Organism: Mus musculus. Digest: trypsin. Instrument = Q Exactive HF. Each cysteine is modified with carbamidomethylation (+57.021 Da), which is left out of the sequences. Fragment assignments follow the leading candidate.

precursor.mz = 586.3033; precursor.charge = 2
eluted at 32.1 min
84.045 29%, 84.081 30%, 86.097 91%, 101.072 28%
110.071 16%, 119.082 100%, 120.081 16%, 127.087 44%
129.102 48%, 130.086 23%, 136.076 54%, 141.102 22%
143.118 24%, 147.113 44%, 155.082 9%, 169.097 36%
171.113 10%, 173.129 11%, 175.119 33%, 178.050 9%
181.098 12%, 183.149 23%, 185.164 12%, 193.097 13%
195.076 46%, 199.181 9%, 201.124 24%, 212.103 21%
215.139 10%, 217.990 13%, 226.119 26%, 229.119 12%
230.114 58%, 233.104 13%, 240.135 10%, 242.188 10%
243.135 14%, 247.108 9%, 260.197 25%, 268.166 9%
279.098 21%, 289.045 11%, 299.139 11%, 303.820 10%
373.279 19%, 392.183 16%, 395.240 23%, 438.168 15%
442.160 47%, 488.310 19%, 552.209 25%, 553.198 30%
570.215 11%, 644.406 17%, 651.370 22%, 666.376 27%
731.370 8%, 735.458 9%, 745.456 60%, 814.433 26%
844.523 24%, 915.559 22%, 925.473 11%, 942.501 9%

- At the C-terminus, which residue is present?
  It is lysine (K).

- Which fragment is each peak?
  y1 +K (147.11), y2 +L (260.20), y3 +I (373.28), y4 +D (488.31), y5 +Y (651.37), y6 +Y (814.43), y7 +Q (942.50), b2 +TQ (230.11), y1-18 (129.10), y1-17 (130.09), y2-18 (242.19), y7-17 (925.47), b2-18 (212.10), YDI internal (392.18), YYD internal (442.16), imm Q-17 (84.05), imm K-17 (84.08), imm L/I (86.10), imm Q (101.07), imm Y (136.08)

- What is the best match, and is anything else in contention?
  TQQYYDILK, firm

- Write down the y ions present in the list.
  y1, y2, y3, y4, y5, y6 and y7.

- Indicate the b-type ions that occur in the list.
  b2.